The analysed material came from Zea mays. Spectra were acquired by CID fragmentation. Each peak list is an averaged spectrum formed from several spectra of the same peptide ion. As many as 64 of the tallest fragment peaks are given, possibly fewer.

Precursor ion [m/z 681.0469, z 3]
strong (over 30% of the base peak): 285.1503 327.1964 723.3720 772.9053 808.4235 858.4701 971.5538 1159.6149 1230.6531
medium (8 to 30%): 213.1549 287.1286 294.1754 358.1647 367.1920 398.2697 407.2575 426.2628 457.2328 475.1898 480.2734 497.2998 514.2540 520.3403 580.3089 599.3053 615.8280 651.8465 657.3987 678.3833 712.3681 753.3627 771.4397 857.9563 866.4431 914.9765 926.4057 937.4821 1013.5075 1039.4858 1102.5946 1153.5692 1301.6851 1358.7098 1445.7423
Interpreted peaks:
ion	m/z
y2+	294.1754
y3+	407.2575
y4+	520.3403
y5+	657.3987
y6+	771.4397
y7+	858.4701
y8+	971.5538
y9+	1102.5946
y10+	1159.6149
y10++	580.3089
y11+	1230.6531
y11++	615.8280
y12+	1301.6851
y13+	1358.7098
y14+	1445.7423
y14++	723.3720
y15++	772.9053
y16++	808.4235
y17++	857.9563
y18++	914.9765
b2+	213.1549
b3+	327.1964
b4+	426.2628
b5+	497.2998
b5-NH3+	480.2734
a4+	398.2697
internal NVA	285.1503
internal SGAA	287.1286
Top hit: LVNVAVSGAAGMISNHLLFK
Posterior probability: 0.99
PTMs: none
Molecular formula: C92H153N25O25S
Intensity explained: 83%
Backbone bonds with an ion: 17 of 19
Protein's organism: Zea mays
Residues whose order the peaks leave open: L1-V2, F19-K20